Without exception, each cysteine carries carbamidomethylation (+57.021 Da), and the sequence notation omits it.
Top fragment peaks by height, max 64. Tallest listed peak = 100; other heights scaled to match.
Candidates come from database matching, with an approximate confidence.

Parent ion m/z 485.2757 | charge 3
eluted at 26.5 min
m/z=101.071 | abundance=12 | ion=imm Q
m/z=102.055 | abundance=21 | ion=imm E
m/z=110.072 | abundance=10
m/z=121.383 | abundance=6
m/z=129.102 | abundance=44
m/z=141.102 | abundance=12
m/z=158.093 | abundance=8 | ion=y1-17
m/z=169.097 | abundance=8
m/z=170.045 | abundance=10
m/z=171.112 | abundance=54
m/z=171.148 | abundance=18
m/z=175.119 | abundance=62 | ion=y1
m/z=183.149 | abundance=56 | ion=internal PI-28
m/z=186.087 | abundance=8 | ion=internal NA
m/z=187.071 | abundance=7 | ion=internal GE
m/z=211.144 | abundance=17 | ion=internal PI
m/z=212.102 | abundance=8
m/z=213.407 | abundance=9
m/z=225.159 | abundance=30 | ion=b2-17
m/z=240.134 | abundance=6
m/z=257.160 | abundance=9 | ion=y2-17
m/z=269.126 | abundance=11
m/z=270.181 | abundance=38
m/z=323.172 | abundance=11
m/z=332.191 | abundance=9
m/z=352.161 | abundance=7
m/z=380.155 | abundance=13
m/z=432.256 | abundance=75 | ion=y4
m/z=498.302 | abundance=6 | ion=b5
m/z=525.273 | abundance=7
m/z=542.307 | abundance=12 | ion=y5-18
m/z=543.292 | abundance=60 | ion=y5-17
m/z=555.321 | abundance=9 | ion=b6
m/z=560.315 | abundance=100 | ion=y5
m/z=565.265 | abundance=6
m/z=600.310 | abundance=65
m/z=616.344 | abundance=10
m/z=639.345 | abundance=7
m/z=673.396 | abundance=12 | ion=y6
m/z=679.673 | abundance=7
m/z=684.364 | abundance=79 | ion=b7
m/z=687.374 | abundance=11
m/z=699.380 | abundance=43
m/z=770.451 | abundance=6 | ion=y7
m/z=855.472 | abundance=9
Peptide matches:
1) KLNAAGEPIQGTVR (confidence 0.99)
Chemical formula: C62H108N20O20
Theoretical neutral mass: 1452.8049 Da
Share of listed intensity explained: 57%
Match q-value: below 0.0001
Observed mass: 1452.805 Da
Stretches of unproven order: K1-A5, G11-V13
Another precursor seems to contribute: IGVVGPNGAGK (2+), giving 171.112 [b2]; 270.181 [b3]; 332.191 [y4]; 600.310 [y7]; 699.380 [y8]; 855.472 [y10]

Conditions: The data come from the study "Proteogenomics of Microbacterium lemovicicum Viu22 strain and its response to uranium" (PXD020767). The sample comes from Microbacterium sp. LEw-1055. Sample details: strain: Viu22. Protease for the digest: trypsin. The instrument in this experiment was Q Exactive HF.